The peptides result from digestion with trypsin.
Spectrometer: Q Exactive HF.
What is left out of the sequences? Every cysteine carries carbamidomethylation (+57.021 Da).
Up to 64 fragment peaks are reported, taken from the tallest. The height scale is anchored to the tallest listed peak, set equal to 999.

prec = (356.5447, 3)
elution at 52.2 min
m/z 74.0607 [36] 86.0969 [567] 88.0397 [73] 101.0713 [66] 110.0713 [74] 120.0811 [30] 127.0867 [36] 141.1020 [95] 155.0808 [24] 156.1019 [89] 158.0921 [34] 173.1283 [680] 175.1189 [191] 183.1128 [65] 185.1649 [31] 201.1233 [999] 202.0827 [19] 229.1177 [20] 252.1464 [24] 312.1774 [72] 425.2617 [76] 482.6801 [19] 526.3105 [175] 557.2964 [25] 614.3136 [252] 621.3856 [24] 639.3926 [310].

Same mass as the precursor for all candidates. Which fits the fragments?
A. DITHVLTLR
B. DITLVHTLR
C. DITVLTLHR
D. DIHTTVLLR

DITVLTLHR, listed as C.

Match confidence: 99%
Peak labels: 175.1189: y(1) | 312.1774: y(2) | 425.2617: y(3) | 526.3105: y(4) | 639.3926: y(5) | 229.1177: b(2) | 158.0921: y(1)-NH3 | 621.3856: y(5)-H2O | 88.0397: a(1) | 201.1233: a(2) | 74.0607: immonium T | 86.0969: immonium L/I | 110.0713: immonium H